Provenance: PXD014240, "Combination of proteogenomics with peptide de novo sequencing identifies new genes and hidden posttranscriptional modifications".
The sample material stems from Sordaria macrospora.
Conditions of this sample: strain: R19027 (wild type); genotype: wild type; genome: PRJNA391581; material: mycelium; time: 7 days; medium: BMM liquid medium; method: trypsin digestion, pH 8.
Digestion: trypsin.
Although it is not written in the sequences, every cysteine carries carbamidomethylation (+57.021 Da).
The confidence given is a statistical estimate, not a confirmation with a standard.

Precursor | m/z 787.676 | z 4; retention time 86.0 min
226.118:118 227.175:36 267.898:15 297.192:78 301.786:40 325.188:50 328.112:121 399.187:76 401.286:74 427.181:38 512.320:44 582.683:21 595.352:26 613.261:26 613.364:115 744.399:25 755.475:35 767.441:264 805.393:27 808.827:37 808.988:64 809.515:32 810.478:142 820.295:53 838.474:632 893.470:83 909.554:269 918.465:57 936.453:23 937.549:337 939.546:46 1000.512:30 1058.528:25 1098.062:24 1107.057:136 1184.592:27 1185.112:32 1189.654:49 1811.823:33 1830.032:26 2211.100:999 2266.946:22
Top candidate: RLIETPGAVPDDVWLQVLSPCREDLIR [highly likely]
Elemental formula: C139H227N39O42S | Share of listed intensity explained: 75% | Backbone bonds with an ion: 7 of 26 | Protein: 2-isopropylmalate synthase (SMACR_05453, A0A8S8ZLV2) | Location: 88-114 | Organism: Sordaria macrospora | Observed mass: 3146.675 Da
Fragment annotation: 2211.100 y18, 838.474 b8, 937.549 b9, 909.554 a9, 767.441 b7, 810.478 a8, 328.112 int(PDD), 226.118 int(PGA), 613.364 b5, 401.286 y3, 325.188 int(PGAV), 512.320 b4, 427.181 int(VPDD), 227.175 int(LI), 595.352 b5-18, 613.261 int(PDDVW), 1058.528 y8